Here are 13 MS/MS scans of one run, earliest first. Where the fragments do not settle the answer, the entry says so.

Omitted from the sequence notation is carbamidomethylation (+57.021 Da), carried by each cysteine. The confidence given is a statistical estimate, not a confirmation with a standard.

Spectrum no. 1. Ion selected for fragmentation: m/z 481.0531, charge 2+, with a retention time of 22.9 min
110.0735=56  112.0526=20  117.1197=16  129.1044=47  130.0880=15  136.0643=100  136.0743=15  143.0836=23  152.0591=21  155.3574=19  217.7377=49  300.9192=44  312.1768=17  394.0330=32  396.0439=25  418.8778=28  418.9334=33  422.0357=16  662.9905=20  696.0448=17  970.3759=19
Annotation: none made
Proposed peptides: no confident match

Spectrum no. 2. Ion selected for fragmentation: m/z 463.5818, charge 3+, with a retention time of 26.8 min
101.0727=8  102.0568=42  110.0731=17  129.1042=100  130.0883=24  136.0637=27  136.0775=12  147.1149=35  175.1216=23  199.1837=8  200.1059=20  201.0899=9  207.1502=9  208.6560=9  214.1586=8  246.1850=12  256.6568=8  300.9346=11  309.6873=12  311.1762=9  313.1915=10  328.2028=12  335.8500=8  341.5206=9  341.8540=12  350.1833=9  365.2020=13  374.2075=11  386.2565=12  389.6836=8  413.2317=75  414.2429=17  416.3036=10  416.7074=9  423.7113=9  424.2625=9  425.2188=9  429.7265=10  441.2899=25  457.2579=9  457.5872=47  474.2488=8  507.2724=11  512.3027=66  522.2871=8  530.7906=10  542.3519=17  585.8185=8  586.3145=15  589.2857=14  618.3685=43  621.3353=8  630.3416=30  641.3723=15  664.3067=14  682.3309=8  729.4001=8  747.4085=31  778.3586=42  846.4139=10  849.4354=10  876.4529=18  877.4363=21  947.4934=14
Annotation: {"y3": 413.2317, "y4": 512.3027, "immonium E": 102.0568, "b6": 778.3586, "y1": 175.1216, "b7": 877.4363, "immonium H": 110.0731, "int. NVVT": 414.2429, "immonium Y": 136.0775, "a7": 849.4354, "int. NVV": 313.1915, "y4++": 256.6568, "b6++": 389.6836}
Proposed peptides:
- TNRYENVVTHR [secure, 99%]
Mods: none; Precursor mass error: +20.1 ppm; Backbone bonds with an ion: 4 of 10; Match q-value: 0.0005
Likely interfering peptide: KAQIAEESDRLK/3 at m/z 463.26, with y1 147.1149, b3 328.2028, y3 416.3036, b4 441.2899, y5 618.3685, b6 641.3723, y6 747.4085, y7 876.4529, y8 947.4934

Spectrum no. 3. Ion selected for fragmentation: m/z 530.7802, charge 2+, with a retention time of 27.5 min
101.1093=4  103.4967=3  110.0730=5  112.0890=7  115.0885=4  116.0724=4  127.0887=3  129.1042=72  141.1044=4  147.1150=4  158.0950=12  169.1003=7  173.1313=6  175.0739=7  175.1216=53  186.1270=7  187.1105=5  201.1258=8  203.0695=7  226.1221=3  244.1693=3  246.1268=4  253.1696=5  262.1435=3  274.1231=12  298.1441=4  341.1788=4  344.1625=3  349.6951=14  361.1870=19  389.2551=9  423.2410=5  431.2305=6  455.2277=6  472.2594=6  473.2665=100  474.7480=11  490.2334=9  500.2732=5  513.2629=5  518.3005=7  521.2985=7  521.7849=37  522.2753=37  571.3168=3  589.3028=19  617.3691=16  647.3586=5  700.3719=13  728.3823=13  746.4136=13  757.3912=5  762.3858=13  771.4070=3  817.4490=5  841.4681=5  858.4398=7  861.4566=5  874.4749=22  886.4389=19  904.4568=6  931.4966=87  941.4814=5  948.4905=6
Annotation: {"y8++": 473.2665, "y1": 175.1216, "y5": 589.3028, "b8": 886.4389, "y3": 361.1870, "y6-NH3": 728.3823, "b6": 700.3719, "y1-NH3": 158.0950, "y4": 490.2334, "a8": 858.4398, "immonium R-NH3": 112.0890, "b2": 203.0695, "a2": 175.0739, "b4-NH3": 455.2277, "b4": 472.2594, "b7": 757.3912, "y7-NH3": 841.4681, "b3-H2O": 298.1441, "y3-NH3": 344.1625}
Proposed peptides:
- DSLRVEGER [secure, 99%]
Mods: none; Precursor mass error: +14.1 ppm; Backbone bonds with an ion: 7 of 8; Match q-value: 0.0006

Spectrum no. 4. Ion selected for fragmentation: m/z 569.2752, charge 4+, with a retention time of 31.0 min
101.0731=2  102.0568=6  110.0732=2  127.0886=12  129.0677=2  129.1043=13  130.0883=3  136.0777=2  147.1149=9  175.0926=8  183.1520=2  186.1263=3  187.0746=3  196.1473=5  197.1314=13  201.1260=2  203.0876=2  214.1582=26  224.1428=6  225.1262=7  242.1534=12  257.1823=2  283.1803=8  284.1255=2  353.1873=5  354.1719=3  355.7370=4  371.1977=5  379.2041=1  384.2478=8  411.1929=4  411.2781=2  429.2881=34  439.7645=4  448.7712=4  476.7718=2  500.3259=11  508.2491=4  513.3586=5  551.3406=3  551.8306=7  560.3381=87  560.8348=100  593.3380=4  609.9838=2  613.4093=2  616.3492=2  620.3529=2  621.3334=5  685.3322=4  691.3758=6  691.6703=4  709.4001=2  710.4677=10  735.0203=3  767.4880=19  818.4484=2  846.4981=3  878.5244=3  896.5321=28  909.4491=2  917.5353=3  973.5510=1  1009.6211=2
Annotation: {"y1-H2O": 129.1043, "y1": 147.1149, "a2": 175.0926, "y10++": 551.8306, "immonium E": 102.0568, "y4": 513.3586, "y19+++": 735.0203, "y7": 846.4981, "y1-NH3": 130.0883, "y8": 917.5353, "b2": 203.0876, "y11++": 616.3492, "immonium H": 110.0732, "y4++": 257.1823, "y16+++": 609.9838}
Proposed peptides:
- AMEDHENSEEGKAGFEPLRK [probable, 90%]
Mods: none; Precursor mass error: +14.7 ppm; Backbone bonds with an ion: 9 of 19; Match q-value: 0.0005
Likely interfering peptide: QIEGPLAPGKK/2 at m/z 569.34, with b2 242.1534, b3 371.1977, y4 429.2881, y5 500.3259, y6 613.4093, b7 709.4001, y7 710.4677, y8 767.4880, y9 896.5321, y10 1009.6211

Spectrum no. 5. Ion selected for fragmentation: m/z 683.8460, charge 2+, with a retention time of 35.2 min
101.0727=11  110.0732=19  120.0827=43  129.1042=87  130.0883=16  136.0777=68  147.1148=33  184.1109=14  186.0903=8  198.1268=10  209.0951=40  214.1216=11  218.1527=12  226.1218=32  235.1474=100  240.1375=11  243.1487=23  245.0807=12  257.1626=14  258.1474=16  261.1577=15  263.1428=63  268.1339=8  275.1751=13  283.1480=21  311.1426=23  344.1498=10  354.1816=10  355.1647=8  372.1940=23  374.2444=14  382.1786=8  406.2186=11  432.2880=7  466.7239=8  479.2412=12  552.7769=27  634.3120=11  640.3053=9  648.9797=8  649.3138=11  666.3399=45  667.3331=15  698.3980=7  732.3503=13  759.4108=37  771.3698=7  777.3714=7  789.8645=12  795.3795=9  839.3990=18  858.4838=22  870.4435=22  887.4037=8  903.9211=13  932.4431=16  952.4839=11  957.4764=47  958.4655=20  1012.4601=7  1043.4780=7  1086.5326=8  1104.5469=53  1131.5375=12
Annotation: {"a2": 235.1474, "y1-H2O": 129.1042, "immonium Y": 136.0777, "b2": 263.1428, "y10": 1104.5469, "y9": 957.4764, "immonium F": 120.0827, "y1": 147.1148, "y10++": 552.7769, "int. YF": 311.1426, "y8": 870.4435, "int. YF-CO": 283.1480, "immonium H": 110.0732, "y1-NH3": 130.0883, "y2": 218.1527, "y9++": 479.2412, "int. DE": 245.0807, "y11++": 634.3120, "y10-H2O": 1086.5326, "y6": 698.3980, "y4": 432.2880}
Proposed peptides:
- VYFSGDEHTIAK [secure, 99%]
Mods: none; Precursor mass error: +15.3 ppm; Backbone bonds with an ion: 8 of 11; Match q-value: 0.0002

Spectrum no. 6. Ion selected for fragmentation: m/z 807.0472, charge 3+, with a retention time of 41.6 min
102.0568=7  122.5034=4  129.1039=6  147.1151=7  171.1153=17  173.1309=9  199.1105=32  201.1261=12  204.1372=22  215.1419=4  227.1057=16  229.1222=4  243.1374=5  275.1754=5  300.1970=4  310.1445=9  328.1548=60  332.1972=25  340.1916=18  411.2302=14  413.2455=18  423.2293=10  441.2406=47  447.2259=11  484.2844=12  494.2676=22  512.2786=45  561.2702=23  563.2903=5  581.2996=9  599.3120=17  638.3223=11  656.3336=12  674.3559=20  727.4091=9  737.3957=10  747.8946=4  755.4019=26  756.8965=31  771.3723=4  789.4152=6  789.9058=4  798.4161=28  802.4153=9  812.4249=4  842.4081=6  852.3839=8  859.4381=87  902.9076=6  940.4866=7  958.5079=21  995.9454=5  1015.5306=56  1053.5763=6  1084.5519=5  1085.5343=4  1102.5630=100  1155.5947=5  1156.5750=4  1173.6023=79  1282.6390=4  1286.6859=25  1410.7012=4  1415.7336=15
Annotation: {"b4-H2O": 411.2302, "b2": 201.1261, "a2": 173.1309, "y16++": 852.3839, "immonium E": 102.0568, "y1": 147.1151, "y7-NH3": 789.4152, "y1-H2O": 129.1039, "y17++": 902.9076, "y18++": 995.9454, "b3": 300.1970}
Proposed peptides:
- SIVEWTGDSDSDSPHSQTTIEK [probable, 90%]
Mods: none; Precursor mass error: +15.5 ppm; Backbone bonds with an ion: 6 of 21; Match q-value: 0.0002
Likely interfering peptide: TPELASGVGQLNDGAGK/2 at m/z 807.42, with b2 199.1105, y2 204.1372, y3 275.1754, b3 328.1548, y4 332.1972, b4 441.2406, y5 447.2259, b5 512.2786, y6 561.2702, b6 599.3120, b7 656.3336, y7 674.3559, b8 755.4019, y8 802.4153, b9 812.4249, y9 859.4381, b10 940.4866, y10 958.5079, y11 1015.5306, b11 1053.5763, y12 1102.5630, y13 1173.6023, b13 1282.6390, y14 1286.6859, b15 1410.7012, y15 1415.7336

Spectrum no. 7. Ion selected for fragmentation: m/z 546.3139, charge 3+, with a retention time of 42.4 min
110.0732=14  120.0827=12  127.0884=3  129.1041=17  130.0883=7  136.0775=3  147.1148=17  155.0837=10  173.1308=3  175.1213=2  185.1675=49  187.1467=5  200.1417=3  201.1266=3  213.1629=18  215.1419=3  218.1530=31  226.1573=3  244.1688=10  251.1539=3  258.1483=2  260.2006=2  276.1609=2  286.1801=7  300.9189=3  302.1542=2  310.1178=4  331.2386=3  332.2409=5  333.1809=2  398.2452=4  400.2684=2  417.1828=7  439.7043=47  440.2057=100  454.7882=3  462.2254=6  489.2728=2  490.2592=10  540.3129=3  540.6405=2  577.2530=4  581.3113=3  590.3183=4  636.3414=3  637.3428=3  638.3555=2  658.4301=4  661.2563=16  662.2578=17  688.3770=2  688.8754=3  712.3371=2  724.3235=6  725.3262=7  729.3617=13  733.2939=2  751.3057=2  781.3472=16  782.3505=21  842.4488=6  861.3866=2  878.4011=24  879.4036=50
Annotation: {"y1": 147.1148, "y1-H2O": 129.1041, "immonium H": 110.0732, "b6": 729.3617, "b8++": 490.2592, "y2": 244.1688, "y1-NH3": 130.0883, "b7": 842.4488, "y7++": 398.2452, "b10++": 590.3183, "prec-H2O+++": 540.3129, "y8++": 454.7882, "b10-H2O++": 581.3113, "b2-NH3++": 127.0884, "y2-H2O": 226.1573, "b12-NH3++": 688.8754, "b12-H2O++": 688.3770, "prec-NH3+++": 540.6405, "b6-NH3": 712.3371}
Proposed peptides:
- RLSEQDIHISLTPK [probable, 90%]
Mods: none; Precursor mass error: +15.5 ppm; Backbone bonds with an ion: 6 of 13; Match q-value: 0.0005
Likely interfering peptide: VLPGFDEDAK/2 at m/z 545.78, with b2 213.1629, y2 218.1530, y3 333.1809, y4 462.2254, y5 577.2530, y6 724.3235, y7 781.3472, y8 878.4011

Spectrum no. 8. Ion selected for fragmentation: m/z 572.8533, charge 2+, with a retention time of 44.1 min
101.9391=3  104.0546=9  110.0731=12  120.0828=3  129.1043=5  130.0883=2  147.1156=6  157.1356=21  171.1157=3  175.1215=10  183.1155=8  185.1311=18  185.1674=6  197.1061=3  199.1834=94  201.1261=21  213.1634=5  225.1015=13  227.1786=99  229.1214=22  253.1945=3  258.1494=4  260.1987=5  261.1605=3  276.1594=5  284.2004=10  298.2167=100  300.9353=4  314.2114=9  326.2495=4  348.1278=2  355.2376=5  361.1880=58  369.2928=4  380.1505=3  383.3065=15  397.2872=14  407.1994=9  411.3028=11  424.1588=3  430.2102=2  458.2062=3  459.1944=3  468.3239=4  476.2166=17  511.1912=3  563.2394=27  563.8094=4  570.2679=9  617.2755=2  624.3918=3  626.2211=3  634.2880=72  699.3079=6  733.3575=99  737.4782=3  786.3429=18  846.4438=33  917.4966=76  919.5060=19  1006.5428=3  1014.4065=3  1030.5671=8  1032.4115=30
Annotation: {"y1": 147.1156, "immonium F": 120.0828, "y3": 261.1605, "b2-NH3": 197.1061, "b6": 624.3918, "b7": 737.4782, "y1-NH3": 130.0883}
Proposed peptides:
- RGTPIVIFGGK [probable, 90%]
Mods: none; Precursor mass error: +13.6 ppm; Backbone bonds with an ion: 4 of 10; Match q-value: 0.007

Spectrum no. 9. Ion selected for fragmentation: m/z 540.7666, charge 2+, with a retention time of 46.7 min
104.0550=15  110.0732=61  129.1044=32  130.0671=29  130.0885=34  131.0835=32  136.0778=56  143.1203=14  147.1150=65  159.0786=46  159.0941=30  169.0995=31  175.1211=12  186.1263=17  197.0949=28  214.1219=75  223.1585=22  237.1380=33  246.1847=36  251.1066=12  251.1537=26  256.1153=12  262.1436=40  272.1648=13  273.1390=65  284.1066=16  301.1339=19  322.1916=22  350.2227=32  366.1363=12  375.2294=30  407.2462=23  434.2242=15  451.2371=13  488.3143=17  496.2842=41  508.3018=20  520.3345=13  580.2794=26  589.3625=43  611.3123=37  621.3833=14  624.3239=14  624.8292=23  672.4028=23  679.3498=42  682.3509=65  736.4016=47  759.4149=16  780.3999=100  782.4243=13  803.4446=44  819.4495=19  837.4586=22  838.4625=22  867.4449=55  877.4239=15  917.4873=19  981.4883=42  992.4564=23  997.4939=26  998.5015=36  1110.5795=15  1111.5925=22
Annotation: {"y6": 780.3999, "a2": 273.1390, "y5": 679.3498, "immonium W": 159.0941, "y4": 580.2794, "y2": 322.1916, "b2": 301.1339, "b2-NH3": 284.1066, "y3": 451.2371, "y1": 175.1211}
Proposed peptides:
- NWTVEEFR [secure, 99%]
Mods: none; Precursor mass error: +13.9 ppm; Backbone bonds with an ion: 6 of 7; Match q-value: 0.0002
Likely interfering peptide: TGLVHISEVADSYVK/3 at m/z 539.96, with y1 147.1150, b2 159.0786, y2 246.1847, b3 272.1648, y4 496.2842, y5 611.3123, b6 621.3833, y6 682.3509, b8 837.4586, y9 997.4939, y10 1110.5795

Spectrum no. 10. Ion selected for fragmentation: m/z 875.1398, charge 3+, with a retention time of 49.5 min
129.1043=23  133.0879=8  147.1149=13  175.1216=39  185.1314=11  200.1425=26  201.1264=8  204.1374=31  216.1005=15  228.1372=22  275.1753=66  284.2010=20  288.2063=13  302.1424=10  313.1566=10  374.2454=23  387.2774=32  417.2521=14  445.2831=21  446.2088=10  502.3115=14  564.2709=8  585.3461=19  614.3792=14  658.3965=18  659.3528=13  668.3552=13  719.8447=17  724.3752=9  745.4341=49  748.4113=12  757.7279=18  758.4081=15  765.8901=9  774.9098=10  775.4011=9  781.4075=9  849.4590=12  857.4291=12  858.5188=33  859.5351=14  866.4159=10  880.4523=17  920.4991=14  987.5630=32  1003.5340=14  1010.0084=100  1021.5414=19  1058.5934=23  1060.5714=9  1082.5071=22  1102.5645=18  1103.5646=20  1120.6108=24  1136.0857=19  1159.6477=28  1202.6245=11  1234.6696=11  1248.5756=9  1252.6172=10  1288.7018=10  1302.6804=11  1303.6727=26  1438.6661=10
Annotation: {"y3": 275.1753, "y8": 745.4341, "y9": 858.5188, "y10": 987.5630, "y2": 204.1374, "y12": 1159.6477, "b2": 200.1425, "b11": 1120.6108, "y11": 1058.5934, "y4": 374.2454, "y1-H2O": 129.1043, "int. VAG": 228.1372, "y5": 445.2831, "b10": 1021.5414, "b6": 585.3461, "y7": 658.3965, "int. SQ": 216.1005, "b9": 920.4991, "b10-H2O": 1003.5340, "y1": 147.1149, "b13-H2O++": 659.3528, "b13++": 668.3552, "b8": 849.4590, "b7": 748.4113, "b12": 1234.6696, "y13": 1288.7018, "b14-NH3++": 724.3752, "int. TV": 201.1264}
Proposed peptides:
- KASQGIYTATVNTETAELSNVAVAGK [secure, 99%]
Mods: none; Precursor mass error: +18.1 ppm; Backbone bonds with an ion: 20 of 25; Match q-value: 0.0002

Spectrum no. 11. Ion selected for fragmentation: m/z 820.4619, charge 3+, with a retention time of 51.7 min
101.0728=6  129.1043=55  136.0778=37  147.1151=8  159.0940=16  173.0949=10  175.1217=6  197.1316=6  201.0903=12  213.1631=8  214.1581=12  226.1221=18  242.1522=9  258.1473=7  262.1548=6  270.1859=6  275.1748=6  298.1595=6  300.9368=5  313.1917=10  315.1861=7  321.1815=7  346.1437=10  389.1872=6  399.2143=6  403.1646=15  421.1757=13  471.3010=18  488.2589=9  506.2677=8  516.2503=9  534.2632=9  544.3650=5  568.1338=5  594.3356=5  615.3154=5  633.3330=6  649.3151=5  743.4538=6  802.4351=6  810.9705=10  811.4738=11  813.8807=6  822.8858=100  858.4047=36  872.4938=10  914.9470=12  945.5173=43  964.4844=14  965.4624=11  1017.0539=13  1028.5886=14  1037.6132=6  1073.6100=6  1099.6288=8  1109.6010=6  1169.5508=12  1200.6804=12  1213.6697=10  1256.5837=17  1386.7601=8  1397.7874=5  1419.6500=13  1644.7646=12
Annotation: {"y1-H2O": 129.1043, "y8": 945.5173, "immonium Y": 136.0778, "y4": 471.3010, "immonium W": 159.0940, "y17++": 1017.0539, "b11": 1200.6804, "y1": 147.1151, "b12": 1386.7601, "y2-NH3": 258.1473, "immonium Q": 101.0728, "y2": 275.1748, "y19++": 1109.6010, "b10": 1037.6132, "y9": 1073.6100}
Proposed peptides:
- KIGQPVEITAYWKPTFEPVQK [probable, 90%]
Mods: none; Precursor mass error: +15.4 ppm; Backbone bonds with an ion: 9 of 20; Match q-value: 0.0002
Likely interfering peptide: EAYGIVLAPQYSGFSTQSYHSR/3 at m/z 821.08, with y1 175.1217, b2 201.0903, y2 262.1548, y3 399.2143, b4 421.1757, b5 534.2632, b6 633.3330, y5 649.3151, y8 965.4624, y10 1169.5508, y11 1256.5837, y12 1419.6500, y14 1644.7646

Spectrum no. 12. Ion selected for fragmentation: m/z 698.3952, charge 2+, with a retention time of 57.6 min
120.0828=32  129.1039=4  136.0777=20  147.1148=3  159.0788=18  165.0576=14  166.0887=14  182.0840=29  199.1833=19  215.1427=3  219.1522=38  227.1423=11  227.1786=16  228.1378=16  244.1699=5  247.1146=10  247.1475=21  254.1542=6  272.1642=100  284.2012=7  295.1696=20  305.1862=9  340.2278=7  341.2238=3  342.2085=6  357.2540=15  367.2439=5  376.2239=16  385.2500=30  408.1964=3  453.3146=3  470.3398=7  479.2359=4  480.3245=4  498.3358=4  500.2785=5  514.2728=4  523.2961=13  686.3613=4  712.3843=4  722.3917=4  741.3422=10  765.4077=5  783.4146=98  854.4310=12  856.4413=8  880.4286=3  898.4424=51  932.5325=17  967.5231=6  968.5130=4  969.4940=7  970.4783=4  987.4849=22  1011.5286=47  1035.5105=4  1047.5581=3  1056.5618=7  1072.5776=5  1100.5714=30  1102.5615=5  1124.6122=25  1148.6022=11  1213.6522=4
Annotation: {"b3": 272.1642, "y7": 783.4146, "y8": 898.4424, "y9": 1011.5286, "immonium F": 120.0828, "b4": 385.2500, "y10": 1124.6122, "immonium Y": 136.0777, "int. LL-CO": 199.1833, "b2": 159.0788, "int. LL": 227.1786, "y4": 376.2239, "a4": 357.2540, "y5": 523.2961, "y3": 305.1862, "a5": 470.3398, "int. GLL": 284.2012, "int. LLD": 342.2085, "b3-H2O": 254.1542, "y7-H2O": 765.4077, "a3": 244.1699, "b5": 498.3358, "b5-H2O": 480.3245, "y6": 686.3613, "y1-H2O": 129.1039, "int. PYFA": 479.2359, "y1": 147.1148, "y8-H2O": 880.4286, "int. PYF": 408.1964}
Proposed peptides:
- TGLLLDPYFAGTK [probable, 90%]
Mods: none; Precursor mass error: +22.4 ppm; Backbone bonds with an ion: 10 of 12; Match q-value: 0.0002

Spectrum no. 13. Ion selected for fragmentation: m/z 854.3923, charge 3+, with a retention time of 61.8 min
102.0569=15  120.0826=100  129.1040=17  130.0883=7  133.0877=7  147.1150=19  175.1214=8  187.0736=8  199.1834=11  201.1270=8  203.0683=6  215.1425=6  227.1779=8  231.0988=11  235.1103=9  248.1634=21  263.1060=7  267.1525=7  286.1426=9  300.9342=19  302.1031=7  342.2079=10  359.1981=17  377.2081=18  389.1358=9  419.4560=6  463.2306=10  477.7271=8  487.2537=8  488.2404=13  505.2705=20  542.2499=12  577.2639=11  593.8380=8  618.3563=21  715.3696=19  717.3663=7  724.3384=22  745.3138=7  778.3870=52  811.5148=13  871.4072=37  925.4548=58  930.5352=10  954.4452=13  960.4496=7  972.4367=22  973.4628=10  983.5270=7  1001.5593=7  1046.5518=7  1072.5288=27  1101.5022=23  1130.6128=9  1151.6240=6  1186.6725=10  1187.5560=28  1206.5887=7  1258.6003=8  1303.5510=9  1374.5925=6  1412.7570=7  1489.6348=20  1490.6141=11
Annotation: {"immonium F": 120.0826, "y7": 925.4548, "y6": 778.3870, "b7": 871.4072, "y9": 1187.5560, "y8": 1072.5288, "b9": 1101.5022, "b6": 724.3384, "y5": 618.3563, "y2": 248.1634, "b13": 1489.6348, "y4": 505.2705, "y1": 147.1150, "y3": 377.2081, "y3-H2O": 359.1981, "y1-H2O": 129.1040, "immonium E": 102.0569, "b8-H2O": 954.4452, "y4-NH3": 488.2404, "b9-H2O++": 542.2499, "int. TE": 231.0988, "b5": 577.2639, "y7++": 463.2306, "int. DF-CO": 235.1103, "int. SDAD": 389.1358, "b11": 1303.5510, "y4-H2O": 487.2537, "int. DA": 187.0736, "y10": 1258.6003, "b8-H2O++": 477.7271, "y1-NH3": 130.0883, "b13++": 745.3138, "int. DF": 263.1060, "int. DAD": 302.1031, "b12": 1374.5925, "int. SD": 203.0683}
Proposed peptides:
- KGFEDFFTESDADFFCLQETK [secure, 99%]
Mods: only the fixed ones; Precursor mass error: +17.4 ppm; Backbone bonds with an ion: 14 of 20; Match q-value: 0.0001

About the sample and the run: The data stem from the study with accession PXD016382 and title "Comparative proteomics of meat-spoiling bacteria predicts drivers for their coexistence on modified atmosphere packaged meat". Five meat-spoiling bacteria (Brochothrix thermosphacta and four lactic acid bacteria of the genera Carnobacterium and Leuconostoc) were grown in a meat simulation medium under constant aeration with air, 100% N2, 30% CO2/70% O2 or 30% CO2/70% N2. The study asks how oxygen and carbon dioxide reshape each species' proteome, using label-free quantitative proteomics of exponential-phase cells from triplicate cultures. Sample details: material: bacterial cells; medium: meat simulation medium; time: exponential growth phase. The peptides come from proteins digested with trypsin. Peptides were fragmented with HCD and the spectra were recorded on Q Exactive HF-X.